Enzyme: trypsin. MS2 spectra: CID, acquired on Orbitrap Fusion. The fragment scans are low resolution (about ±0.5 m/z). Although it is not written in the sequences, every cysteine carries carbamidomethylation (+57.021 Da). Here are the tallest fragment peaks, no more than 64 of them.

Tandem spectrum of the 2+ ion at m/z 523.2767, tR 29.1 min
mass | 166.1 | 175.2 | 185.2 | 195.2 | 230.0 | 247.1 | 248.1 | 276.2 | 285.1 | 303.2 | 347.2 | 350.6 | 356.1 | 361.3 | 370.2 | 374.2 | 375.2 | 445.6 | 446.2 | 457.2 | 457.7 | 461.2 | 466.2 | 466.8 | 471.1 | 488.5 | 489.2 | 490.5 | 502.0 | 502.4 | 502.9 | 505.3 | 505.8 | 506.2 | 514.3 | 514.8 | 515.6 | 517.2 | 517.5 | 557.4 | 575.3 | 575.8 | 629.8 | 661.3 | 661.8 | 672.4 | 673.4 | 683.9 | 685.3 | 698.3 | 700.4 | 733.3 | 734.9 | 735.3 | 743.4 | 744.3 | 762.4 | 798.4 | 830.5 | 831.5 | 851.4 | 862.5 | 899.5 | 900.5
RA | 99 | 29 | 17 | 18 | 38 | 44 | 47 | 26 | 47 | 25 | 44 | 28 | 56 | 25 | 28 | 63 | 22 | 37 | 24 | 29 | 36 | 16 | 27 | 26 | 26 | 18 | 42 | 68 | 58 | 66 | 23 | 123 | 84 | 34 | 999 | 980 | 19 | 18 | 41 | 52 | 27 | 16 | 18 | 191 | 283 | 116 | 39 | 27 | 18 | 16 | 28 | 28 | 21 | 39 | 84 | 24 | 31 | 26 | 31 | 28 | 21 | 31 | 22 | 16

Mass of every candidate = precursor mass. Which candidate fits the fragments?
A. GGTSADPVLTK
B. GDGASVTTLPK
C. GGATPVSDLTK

Choose A, GGTSADPVLTK.

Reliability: very high, 99%
Ion assignments: y2 (248.1) | b4-H2O (285.1) | b4 (303.2) | b5-H2O (356.1) | y3 (361.3) | b5 (374.2) | b5 iso1 (375.2) | b6-H2O (471.1) | b6 (489.2) | precursor-H2O++ (514.3) | y5 (557.4) | y6 (672.4) | y6 iso1 (673.4) | b8 (685.3) | y7 (743.4) | y7 iso1 (744.3) | b9 (798.4) | y8 (830.5) | b10 (899.5) | b10 iso1 (900.5)